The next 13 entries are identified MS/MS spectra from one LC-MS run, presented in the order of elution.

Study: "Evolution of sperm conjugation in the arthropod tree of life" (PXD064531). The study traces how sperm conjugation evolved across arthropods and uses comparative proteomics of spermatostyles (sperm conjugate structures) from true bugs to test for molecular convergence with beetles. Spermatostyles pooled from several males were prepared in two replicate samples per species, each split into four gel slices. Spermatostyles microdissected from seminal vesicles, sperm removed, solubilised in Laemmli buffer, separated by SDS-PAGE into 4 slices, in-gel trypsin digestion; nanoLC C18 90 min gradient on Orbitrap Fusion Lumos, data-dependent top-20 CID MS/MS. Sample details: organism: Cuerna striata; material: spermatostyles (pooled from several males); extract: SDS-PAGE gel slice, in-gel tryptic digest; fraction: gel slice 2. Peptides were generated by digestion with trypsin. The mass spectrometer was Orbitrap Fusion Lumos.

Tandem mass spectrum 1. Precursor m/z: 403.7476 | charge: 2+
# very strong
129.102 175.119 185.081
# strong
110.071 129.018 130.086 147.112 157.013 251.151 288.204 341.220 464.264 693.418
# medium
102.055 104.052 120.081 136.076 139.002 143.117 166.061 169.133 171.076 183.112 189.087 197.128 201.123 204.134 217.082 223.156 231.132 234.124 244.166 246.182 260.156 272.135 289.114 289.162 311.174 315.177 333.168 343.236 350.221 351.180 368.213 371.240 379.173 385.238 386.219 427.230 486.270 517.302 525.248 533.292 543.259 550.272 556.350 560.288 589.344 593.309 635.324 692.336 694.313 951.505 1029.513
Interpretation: LHVNPVK
Certainty: 0.99
Annotated peaks:
| m/z | ion |
|---|---|
| 147.112 | y1 |
| 246.182 | y2 |
| 343.236 | y3 |
| 556.350 | y5 |
| 693.418 | y6 |
| 251.151 | b2 |
| 350.221 | b3 |
| 464.264 | b4 |
| 129.102 | y1-H2O |
| 130.086 | y1-NH3 |
| 223.156 | a2 |
| 311.174 | int. VNP |
| 351.180 | int. HVN |
| 110.071 | imm H |

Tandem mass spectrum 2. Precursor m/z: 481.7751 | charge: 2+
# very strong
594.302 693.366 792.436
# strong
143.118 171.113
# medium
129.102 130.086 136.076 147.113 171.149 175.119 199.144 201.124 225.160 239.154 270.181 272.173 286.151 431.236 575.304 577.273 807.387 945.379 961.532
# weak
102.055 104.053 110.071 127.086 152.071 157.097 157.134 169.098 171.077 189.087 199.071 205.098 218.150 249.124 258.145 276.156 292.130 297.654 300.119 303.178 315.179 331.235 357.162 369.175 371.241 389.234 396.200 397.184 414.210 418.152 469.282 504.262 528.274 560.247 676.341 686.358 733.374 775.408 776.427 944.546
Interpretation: AVVVYQQR
Certainty: 0.99
Annotated peaks:
| m/z | ion |
|---|---|
| 175.119 | y1 |
| 303.178 | y2 |
| 431.236 | y3 |
| 594.302 | y4 |
| 297.654 | y4^2 |
| 693.366 | y5 |
| 792.436 | y6 |
| 171.113 | b2 |
| 270.181 | b3 |
| 286.151 | y2-NH3 |
| 414.210 | y3-NH3 |
| 577.273 | y4-NH3 |
| 676.341 | y5-NH3 |
| 775.408 | y6-NH3 |
| 143.118 | a2 |
| 171.149 | int. VV-CO |
| 199.144 | int. VV |
| 292.130 | int. YQ |
| 136.076 | imm Y |

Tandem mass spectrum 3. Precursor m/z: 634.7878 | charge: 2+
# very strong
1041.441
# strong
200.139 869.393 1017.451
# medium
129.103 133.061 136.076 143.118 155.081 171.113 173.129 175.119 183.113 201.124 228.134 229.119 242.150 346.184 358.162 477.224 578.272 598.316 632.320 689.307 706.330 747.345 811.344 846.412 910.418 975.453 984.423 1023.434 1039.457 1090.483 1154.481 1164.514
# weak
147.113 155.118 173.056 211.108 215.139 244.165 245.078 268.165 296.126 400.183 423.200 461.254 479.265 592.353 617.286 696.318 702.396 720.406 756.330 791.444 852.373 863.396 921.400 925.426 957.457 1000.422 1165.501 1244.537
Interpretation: NLGDYQTMGNR
Certainty: 0.99
Annotated peaks:
| m/z | ion |
|---|---|
| 175.119 | y1 |
| 346.184 | y3 |
| 477.224 | y4 |
| 578.272 | y5 |
| 706.330 | y6 |
| 869.393 | y7 |
| 984.423 | y8 |
| 1041.441 | y9 |
| 228.134 | b2 |
| 400.183 | b4 |
| 689.307 | y6-NH3 |
| 852.373 | y7-NH3 |
| 1023.434 | y9-H2O |
| 211.108 | b2-NH3 |
| 200.139 | a2 |
| 143.118 | int. LG-CO |
| 171.113 | int. LG |
| 173.056 | int. GD |
| 136.076 | imm Y |
Probably co-isolated: IDEVDC(cam)M(ox)TLR, charge 2, m/z 634.29; its peaks: b2 229.119, b3 358.162, y5 696.318, y6 811.344, y7 910.418, y8 1039.457, y9 1154.481

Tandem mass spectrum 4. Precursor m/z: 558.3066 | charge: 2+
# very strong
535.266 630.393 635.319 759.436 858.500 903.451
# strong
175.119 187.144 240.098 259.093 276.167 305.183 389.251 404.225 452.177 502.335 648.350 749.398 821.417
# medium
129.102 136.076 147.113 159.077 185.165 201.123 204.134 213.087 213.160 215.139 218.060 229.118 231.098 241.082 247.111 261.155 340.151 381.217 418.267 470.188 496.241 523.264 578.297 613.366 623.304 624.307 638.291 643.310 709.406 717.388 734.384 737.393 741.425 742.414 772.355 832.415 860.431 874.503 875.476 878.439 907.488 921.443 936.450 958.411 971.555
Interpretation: VLADGAVLSDR
Certainty: 0.90
Annotated peaks:
| m/z | ion |
|---|---|
| 175.119 | y1 |
| 717.388 | y7 |
| 832.415 | y8 |
| 903.451 | y9 |
| 213.160 | b2 |
| 381.217 | b4-H2O |
| 185.165 | a2 |
Probably co-isolated: GTGEEFDFSK, charge 2, m/z 558.75; its peaks: y1 147.113, b2 159.077, y4 496.241, y5 643.310, y6 772.355, y8 958.411

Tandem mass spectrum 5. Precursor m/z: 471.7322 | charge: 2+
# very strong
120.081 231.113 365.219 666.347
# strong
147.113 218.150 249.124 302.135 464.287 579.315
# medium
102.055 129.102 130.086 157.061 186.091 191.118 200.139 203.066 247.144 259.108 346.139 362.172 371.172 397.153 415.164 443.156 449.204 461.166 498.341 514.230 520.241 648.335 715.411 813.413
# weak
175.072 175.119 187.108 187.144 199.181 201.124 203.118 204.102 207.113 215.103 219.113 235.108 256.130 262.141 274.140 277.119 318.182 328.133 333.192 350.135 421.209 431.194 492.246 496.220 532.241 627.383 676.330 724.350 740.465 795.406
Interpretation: EFSDVFAK
Certainty: 0.99
Annotated peaks:
| m/z | ion |
|---|---|
| 147.113 | y1 |
| 218.150 | y2 |
| 365.219 | y3 |
| 464.287 | y4 |
| 579.315 | y5 |
| 666.347 | y6 |
| 813.413 | y7 |
| 277.119 | b2 |
| 129.102 | y1-H2O |
| 130.086 | y1-NH3 |
| 200.139 | y2-H2O |
| 201.124 | y2-NH3 |
| 648.335 | y6-H2O |
| 795.406 | y7-H2O |
| 259.108 | b2-H2O |
| 346.139 | b3-H2O |
| 461.166 | b4-H2O |
| 102.055 | a1 |
| 249.124 | a2 |
| 175.072 | int. SD-CO |
| 187.108 | int. DV-CO |
| 191.118 | int. FA-CO |
| 203.066 | int. SD |
| 207.113 | int. FS-CO |
| 215.103 | int. DV |
| 219.113 | int. FA |
| 235.108 | int. FS |
| 247.144 | int. VF |
| 302.135 | int. SDV |
| 318.182 | int. VFA |
| 350.135 | int. FSD |
| 362.172 | int. DVF |
| 449.204 | int. FSDV |
| 120.081 | imm F |

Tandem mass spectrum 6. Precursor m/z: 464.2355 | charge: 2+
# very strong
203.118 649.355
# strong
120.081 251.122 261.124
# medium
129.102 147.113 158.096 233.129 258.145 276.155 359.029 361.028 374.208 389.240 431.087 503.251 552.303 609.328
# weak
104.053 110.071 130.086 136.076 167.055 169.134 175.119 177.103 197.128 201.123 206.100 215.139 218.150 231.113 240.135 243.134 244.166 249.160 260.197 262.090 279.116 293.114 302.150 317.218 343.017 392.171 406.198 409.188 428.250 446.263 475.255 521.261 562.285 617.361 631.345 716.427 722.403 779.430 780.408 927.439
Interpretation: FMPYLEK
Certainty: 0.99
Annotated peaks:
| m/z | ion |
|---|---|
| 147.113 | y1 |
| 276.155 | y2 |
| 389.240 | y3 |
| 552.303 | y4 |
| 649.355 | y5 |
| 279.116 | b2 |
| 129.102 | y1-H2O |
| 130.086 | y1-NH3 |
| 258.145 | y2-H2O |
| 631.345 | y5-H2O |
| 251.122 | a2 |
| 215.139 | int. LE-CO |
| 233.129 | int. PY-CO |
| 243.134 | int. LE |
| 261.124 | int. PY |
| 374.208 | int. PYL |
| 406.198 | int. YLE |
| 503.251 | int. PYLE |
| 104.053 | imm M |
| 120.081 | imm F |
| 136.076 | imm Y |
Probably co-isolated: FGIYEVAK, charge 2, m/z 463.75; its peaks: y2 218.150, y3 317.218, y4 446.263, y5 609.328, y6 722.403, y7 779.430

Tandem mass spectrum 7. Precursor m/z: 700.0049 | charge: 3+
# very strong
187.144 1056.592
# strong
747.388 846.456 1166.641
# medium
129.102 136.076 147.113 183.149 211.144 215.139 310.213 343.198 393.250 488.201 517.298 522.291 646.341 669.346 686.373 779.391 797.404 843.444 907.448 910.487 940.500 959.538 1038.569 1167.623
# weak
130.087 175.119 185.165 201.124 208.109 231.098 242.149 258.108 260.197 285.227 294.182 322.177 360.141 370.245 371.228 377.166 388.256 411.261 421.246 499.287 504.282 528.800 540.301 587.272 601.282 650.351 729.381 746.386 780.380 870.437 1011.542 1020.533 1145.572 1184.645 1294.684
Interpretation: ESETQTQPWAPPYITHGR
Certainty: 0.90
Annotated peaks:
| m/z | ion |
|---|---|
| 175.119 | y1 |
| 746.386 | y6 |
| 843.444 | y7 |
| 940.500 | y8 |
| 1011.542 | y9 |
| 1294.684 | y11 |
| 729.381 | y6-NH3 |
| 136.076 | imm Y |
Probably co-isolated: TIQPLVTEEQLK, charge 2, m/z 699.90; its peaks: y1 147.113, b2 215.139, y2 260.197, b3 343.198, y3 388.256, y4 517.298, y5 646.341, y6 747.388, y7 846.456, y8 959.538, y9 1056.592, y10 1184.645

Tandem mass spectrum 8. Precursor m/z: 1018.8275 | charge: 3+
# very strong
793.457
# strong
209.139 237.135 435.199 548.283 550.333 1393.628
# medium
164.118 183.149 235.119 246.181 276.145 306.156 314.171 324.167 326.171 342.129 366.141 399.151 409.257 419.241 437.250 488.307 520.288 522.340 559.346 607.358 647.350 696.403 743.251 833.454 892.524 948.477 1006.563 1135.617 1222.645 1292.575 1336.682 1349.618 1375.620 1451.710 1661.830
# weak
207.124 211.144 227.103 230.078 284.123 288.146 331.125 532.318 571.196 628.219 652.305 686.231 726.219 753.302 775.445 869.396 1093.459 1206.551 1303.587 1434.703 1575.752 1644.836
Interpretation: HVSIIGPEDNDDTPIDNSENVPHAEIVK
Certainty: 0.99
Annotated peaks:
| m/z | ion |
|---|---|
| 246.181 | y2 |
| 488.307 | y4 |
| 559.346 | y5 |
| 696.403 | y6 |
| 793.457 | y7 |
| 892.524 | y8 |
| 1006.563 | y9 |
| 1135.617 | y10 |
| 1222.645 | y11 |
| 1336.682 | y12 |
| 1451.710 | y13 |
| 237.135 | b2 |
| 324.167 | b3 |
| 437.250 | b4 |
| 550.333 | b5 |
| 607.358 | b6 |
| 833.454 | b8 |
| 948.477 | b9 |
| 1292.575 | b12 |
| 1393.628 | b13 |
| 775.445 | y7-H2O |
| 1644.836 | y15-NH3 |
| 306.156 | b3-H2O |
| 419.241 | b4-H2O |
| 1375.620 | b13-H2O |
| 209.139 | a2 |
| 409.257 | a4 |
| 522.340 | a5 |
| 183.149 | int. PI-CO |
| 207.124 | int. PH-CO |
| 211.144 | int. PI |
| 227.103 | int. PE |
| 230.078 | int. DN |
| 235.119 | int. PH |
| 284.123 | int. GPE |
| 314.171 | int. AEI |
| 326.171 | int. PID |
| 331.125 | int. NSE |
| 342.129 | int. PED |
| 399.151 | int. GPED |
| 435.199 | int. PHAE |
| 548.283 | int. PHAEI |
| 571.196 | int. PEDND |
| 647.350 | int. PHAEIV |
| 686.231 | int. PEDNDD |

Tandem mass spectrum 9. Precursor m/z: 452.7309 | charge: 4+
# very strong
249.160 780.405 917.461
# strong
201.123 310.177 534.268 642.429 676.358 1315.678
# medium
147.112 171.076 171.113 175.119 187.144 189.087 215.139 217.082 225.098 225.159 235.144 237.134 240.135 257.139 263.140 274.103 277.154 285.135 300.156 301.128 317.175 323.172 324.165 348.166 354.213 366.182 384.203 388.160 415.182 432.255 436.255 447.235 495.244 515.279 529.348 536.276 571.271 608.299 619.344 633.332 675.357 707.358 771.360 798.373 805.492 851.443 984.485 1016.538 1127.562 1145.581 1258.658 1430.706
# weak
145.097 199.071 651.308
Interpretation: YITDGLEVHFVSHYK
Certainty: 0.99
Annotated peaks:
| m/z | ion |
|---|---|
| 147.112 | y1 |
| 310.177 | y2 |
| 447.235 | y3 |
| 534.268 | y4 |
| 633.332 | y5 |
| 317.175 | y5^2 |
| 780.405 | y6 |
| 917.461 | y7 |
| 1016.538 | y8 |
| 1145.581 | y9 |
| 1258.658 | y10 |
| 1315.678 | y11 |
| 1430.706 | y12 |
| 277.154 | b2 |
| 1127.562 | y9-H2O |
| 249.160 | a2 |
| 171.113 | int. GL |
| 187.144 | int. IT-CO |
| 189.087 | int. TD-CO |
| 199.071 | int. TD-H2O |
| 215.139 | int. IT |
| 217.082 | int. TD |
| 225.098 | int. SH |
| 237.134 | int. VH |
| 257.139 | int. HF-CO |
| 274.103 | int. TDG |
| 285.135 | int. HF |
| 300.156 | int. GLE |
| 301.128 | int. HY |
| 324.165 | int. VSH |
| 384.203 | int. VHF |
| 388.160 | int. SHY |
| 415.182 | int. DGLE |

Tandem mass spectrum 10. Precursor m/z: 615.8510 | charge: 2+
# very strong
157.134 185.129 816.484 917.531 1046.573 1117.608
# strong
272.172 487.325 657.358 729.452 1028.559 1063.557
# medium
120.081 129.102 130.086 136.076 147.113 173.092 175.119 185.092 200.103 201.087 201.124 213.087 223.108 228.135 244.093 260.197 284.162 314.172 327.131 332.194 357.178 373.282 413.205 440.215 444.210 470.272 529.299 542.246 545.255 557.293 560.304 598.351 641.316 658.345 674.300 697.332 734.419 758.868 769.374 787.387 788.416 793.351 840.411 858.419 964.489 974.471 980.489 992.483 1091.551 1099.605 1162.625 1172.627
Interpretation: LAETSLENILK
Certainty: 0.99
Annotated peaks:
| m/z | ion |
|---|---|
| 147.113 | y1 |
| 260.197 | y2 |
| 373.282 | y3 |
| 487.325 | y4 |
| 729.452 | y6 |
| 816.484 | y7 |
| 917.531 | y8 |
| 1046.573 | y9 |
| 1117.608 | y10 |
| 185.129 | b2 |
| 314.172 | b3 |
| 858.419 | b8 |
| 129.102 | y1-H2O |
| 130.086 | y1-NH3 |
| 598.351 | y5-H2O |
| 1028.559 | y9-H2O |
| 1099.605 | y10-H2O |
| 840.411 | b8-H2O |
| 157.134 | a2 |
| 173.092 | int. AE-CO |
| 201.087 | int. AE |
| 201.124 | int. SL |
| 228.135 | int. NI |
| 244.093 | int. EN |
| 357.178 | int. LEN |
| 444.210 | int. SLEN |

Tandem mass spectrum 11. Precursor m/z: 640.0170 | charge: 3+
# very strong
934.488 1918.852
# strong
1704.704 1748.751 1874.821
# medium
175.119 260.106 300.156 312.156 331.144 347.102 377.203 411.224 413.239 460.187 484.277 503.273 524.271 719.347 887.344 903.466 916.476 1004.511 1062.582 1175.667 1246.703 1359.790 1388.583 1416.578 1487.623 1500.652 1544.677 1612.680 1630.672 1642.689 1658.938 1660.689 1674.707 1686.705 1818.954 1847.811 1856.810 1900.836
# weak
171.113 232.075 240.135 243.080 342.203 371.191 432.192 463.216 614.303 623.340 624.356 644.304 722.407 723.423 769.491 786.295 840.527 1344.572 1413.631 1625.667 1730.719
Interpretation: VC(cam)ADIIALKPDVVFTEK
Certainty: 0.99
Annotated peaks:
| m/z | ion |
|---|---|
| 377.203 | y3 |
| 524.271 | y4 |
| 623.340 | y5 |
| 722.407 | y6 |
| 934.488 | y8 |
| 1062.582 | y9 |
| 1175.667 | y10 |
| 1246.703 | y11 |
| 1359.790 | y12 |
| 1658.938 | y15 |
| 1818.954 | y16 |
| 260.106 | b2 |
| 331.144 | b3 |
| 916.476 | y8-H2O |
| 300.156 | int. ADI |
| 312.156 | int. PDV |
| 342.203 | int. DII |
| 347.102 | int. C(cam)AD |
| 411.224 | int. PDVV |
| 413.239 | int. ADII |
| 460.187 | int. C(cam)ADI |

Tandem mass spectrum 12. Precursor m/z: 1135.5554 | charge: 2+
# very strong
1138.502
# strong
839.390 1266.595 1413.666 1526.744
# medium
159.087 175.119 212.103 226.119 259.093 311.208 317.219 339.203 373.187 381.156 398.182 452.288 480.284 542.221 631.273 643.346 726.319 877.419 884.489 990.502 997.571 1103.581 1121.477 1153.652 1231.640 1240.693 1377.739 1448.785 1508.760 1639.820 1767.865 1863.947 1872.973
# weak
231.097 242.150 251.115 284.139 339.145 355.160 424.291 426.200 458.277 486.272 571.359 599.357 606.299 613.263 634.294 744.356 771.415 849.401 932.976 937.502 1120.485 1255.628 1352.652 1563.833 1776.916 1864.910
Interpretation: EEFPGAIIFKPSDIYGSEDR
Certainty: 0.99
Annotated peaks:
| m/z | ion |
|---|---|
| 175.119 | y1 |
| 839.390 | y7 |
| 1138.502 | y10 |
| 1266.595 | y11 |
| 1413.666 | y12 |
| 1526.744 | y13 |
| 1639.820 | y14 |
| 932.976 | y17^2 |
| 259.093 | b2 |
| 631.273 | b6 |
| 744.356 | b7 |
| 1120.485 | y10-H2O |
| 1121.477 | y10-NH3 |
| 542.221 | b5-H2O |
| 613.263 | b6-H2O |
| 231.097 | a2 |
| 226.119 | int. PGA |
| 242.150 | int. GAI |
| 339.203 | int. PGAI |
| 373.187 | int. FPGA |
| 452.288 | int. PGAII |
| 599.357 | int. PGAIIF |
Probably co-isolated: NPWPNVDAHSGVLLQYYGLK, charge 2, m/z 1136.08; its peaks: b2 212.103, y3 317.219, b3 398.182, y4 480.284, y5 643.346, y7 884.489, y8 997.571, y11 1240.693, y13 1448.785, y16 1776.916

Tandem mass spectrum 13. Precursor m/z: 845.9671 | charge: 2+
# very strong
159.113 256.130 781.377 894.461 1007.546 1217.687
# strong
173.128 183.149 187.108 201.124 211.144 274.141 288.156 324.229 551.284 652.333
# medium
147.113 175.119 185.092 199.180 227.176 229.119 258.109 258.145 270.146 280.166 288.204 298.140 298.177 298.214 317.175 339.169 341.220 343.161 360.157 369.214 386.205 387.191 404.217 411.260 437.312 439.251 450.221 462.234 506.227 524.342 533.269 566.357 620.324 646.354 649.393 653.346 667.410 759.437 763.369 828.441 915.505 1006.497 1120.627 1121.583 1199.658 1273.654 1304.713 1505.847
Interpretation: SVSLSPILIETFQEK
Certainty: 0.99
Annotated peaks:
| m/z | ion |
|---|---|
| 147.113 | y1 |
| 404.217 | y3 |
| 551.284 | y4 |
| 652.333 | y5 |
| 781.377 | y6 |
| 894.461 | y7 |
| 1007.546 | y8 |
| 1120.627 | y9 |
| 1217.687 | y10 |
| 1304.713 | y11 |
| 187.108 | b2 |
| 274.141 | b3 |
| 258.145 | y2-H2O |
| 386.205 | y3-H2O |
| 387.191 | y3-NH3 |
| 533.269 | y4-H2O |
| 763.369 | y6-H2O |
| 256.130 | b3-H2O |
| 369.214 | b4-H2O |
| 159.113 | a2 |
| 173.128 | int. SL-CO |
| 183.149 | int. PI-CO |
| 185.092 | int. SP |
| 199.180 | int. IL-CO |
| 201.124 | int. SL |
| 211.144 | int. PI |
| 227.176 | int. IL |
| 258.109 | int. QE |
| 270.146 | int. SLS-H2O |
| 280.166 | int. LSP-H2O |
| 288.156 | int. SLS |
| 298.177 | int. LSP |
| 324.229 | int. PIL |
| 411.260 | int. LSPI |
| 437.312 | int. PILI |
| 506.227 | int. ETFQ |
| 566.357 | int. PILIE |
| 667.410 | int. PILIET |